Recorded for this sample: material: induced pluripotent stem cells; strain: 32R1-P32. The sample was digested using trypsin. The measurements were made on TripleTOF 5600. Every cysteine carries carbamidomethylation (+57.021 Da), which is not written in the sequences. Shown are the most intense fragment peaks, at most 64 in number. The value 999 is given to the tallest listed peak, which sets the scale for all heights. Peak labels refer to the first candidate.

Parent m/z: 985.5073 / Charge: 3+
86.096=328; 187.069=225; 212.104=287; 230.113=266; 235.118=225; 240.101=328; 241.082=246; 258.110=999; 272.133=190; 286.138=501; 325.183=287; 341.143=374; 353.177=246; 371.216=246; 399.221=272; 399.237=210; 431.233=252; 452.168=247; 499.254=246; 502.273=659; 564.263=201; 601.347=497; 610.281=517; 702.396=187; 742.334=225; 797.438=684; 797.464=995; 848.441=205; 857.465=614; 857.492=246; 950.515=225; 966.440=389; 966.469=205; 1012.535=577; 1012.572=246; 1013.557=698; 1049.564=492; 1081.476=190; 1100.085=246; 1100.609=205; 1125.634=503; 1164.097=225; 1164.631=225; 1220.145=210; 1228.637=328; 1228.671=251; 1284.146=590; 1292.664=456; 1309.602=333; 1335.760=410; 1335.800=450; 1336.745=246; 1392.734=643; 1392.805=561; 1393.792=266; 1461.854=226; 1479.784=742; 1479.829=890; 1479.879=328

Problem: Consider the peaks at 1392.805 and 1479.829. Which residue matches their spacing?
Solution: It works out to 87.024, which fits serine (S) (residue mass 87.032).

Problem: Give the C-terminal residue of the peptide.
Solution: R, that is, arginine.

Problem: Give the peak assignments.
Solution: 431.23 = y_5; 502.27 = y_6; 601.35 = y_7; 797.46 = y_9; 399.24 = y_9++; 1012.57 = y_11; 1125.63 = y_12; 1335.76 = y_14; 1392.81 = y_15; 1479.83 = y_16; 857.47 = y_18++; 1049.56 = y_22++; 1100.09 = y_23++; 1164.10 = y_25++; 1228.64 = y_26++; 1292.66 = y_27++; 187.07 = b_2; 258.11 = b_3; 499.25 = b_5; 272.13 = y_3-NH3; 1220.15 = y_26-NH3++; 1284.15 = y_27-NH3++; 240.10 = b_3-H2O; 353.18 = b_4-H2O; 610.28 = b_6-H2O; 230.11 = a_3; 235.12 = internal PH; 86.10 = Imm-L/I

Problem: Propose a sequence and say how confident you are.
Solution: EGALQEGATAQGQPHSGPLLSQPVVAAAGGR, 0.99

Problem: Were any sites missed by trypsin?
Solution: None.

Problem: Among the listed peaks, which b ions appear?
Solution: b2, b3 and b5.

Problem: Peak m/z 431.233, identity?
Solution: The ion y_5 gives the peak at m/z 431.233; it corresponds to the last 5 residues (AAGGR), charge 1+.

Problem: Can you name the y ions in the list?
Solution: y5, y6, y7, y9, y11, y12, y14, y15, y16, y18, y22, y23, y25, y26 and y27.